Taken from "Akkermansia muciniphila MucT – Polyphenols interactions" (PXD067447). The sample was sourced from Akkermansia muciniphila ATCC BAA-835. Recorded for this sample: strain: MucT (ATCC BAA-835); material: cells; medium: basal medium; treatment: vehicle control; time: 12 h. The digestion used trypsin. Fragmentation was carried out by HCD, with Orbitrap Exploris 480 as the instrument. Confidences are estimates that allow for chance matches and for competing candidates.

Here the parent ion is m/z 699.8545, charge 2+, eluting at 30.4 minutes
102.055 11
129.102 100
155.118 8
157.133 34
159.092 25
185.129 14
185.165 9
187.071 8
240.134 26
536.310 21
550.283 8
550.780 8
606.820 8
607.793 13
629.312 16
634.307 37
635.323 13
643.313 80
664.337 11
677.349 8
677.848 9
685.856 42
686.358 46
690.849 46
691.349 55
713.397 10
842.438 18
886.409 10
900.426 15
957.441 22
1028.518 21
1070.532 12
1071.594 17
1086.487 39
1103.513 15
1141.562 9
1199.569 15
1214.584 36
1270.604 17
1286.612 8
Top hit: unassigned
Neutral mass: 1397.694 Da